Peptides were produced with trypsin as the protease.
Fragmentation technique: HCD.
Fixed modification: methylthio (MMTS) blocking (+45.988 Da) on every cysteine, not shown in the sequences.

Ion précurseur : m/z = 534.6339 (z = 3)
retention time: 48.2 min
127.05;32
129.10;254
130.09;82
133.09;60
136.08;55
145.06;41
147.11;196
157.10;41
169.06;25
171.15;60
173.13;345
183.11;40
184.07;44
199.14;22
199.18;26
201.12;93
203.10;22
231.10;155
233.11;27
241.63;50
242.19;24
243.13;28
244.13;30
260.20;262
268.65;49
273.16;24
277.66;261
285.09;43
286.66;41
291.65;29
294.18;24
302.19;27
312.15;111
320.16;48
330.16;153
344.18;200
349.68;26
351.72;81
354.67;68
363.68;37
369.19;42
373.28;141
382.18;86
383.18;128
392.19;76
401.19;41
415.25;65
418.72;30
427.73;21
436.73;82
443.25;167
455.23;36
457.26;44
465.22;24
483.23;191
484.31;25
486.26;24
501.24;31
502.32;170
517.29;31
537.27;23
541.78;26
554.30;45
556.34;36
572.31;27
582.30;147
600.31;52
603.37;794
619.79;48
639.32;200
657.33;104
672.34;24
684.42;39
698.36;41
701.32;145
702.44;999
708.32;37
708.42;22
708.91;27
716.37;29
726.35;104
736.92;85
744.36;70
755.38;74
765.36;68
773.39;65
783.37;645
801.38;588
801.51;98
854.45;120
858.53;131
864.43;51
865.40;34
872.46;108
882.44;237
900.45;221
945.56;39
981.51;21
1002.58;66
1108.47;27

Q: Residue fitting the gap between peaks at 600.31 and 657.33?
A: Gap of 57.02 observed, consistent with residue mass 57.02 for glycine (G).

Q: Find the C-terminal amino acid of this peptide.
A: K, that is, lysine.

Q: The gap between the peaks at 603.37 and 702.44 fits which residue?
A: The spacing of 99.07 matches valine (V), whose residue mass is 99.07.

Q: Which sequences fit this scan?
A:
1. EGGRTVGSGVVTEIIK - secure

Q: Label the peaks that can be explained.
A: 147.11: y1 | 260.20: y2 | 373.28: y3 | 502.32: y4 | 603.37: y5 | 302.19: y5++ | 702.44: y6 | 351.72: y6++ | 801.51: y7 | 858.53: y8 | 945.56: y9 | 1002.58: y10 | 708.42: y14++ | 736.92: y15++ | 501.24: b5 | 600.31: b6 | 657.33: b7 | 744.36: b8 | 801.38: b9 | 401.19: b9++ | 900.45: b10 | 129.10: y1-H2O | 130.09: y1-NH3 | 242.19: y2-H2O | 484.31: y4-H2O | 684.42: y6-H2O | 169.06: b2-H2O | 382.18: b4-H2O | 483.23: b5-H2O | 582.30: b6-H2O | 291.65: b6-H2O++ | 639.32: b7-H2O | 320.16: b7-H2O++ | 726.35: b8-H2O | 363.68: b8-H2O++ | 783.37: b9-H2O | 392.19: b9-H2O++ | 882.44: b10-H2O | 981.51: b11-H2O | 541.78: b12-H2O++ | 572.31: a6 | 716.37: a8 | 773.39: a9 | 872.46: a10 | 127.05: int GS-H2O | 145.06: int GS | 157.10: int VG | 171.15: int VV-CO | 173.13: int TV-CO | 183.11: int TV-H2O | 199.14: int VV | 201.12: int TV | 203.10: int TE-CO | 231.10: int TE | 243.13: int EI | 244.13: int VGS | 312.15: int VTE-H2O | 330.16: int VTE | 344.18: int TEI | 443.25: int VTEI | 457.26: int TEII | 708.91: y14++ isotope

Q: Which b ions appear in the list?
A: b5, b6, b7, b8, b9 and b10.

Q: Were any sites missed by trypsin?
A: 1, C-terminal to R4.

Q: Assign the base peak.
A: The peak at m/z 702.44 comes from y6, that is, the last 6 residues (VTEIIK), charge 1+.

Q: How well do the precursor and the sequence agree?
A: Error +0.9 ppm vs. calculated m/z 534.6334.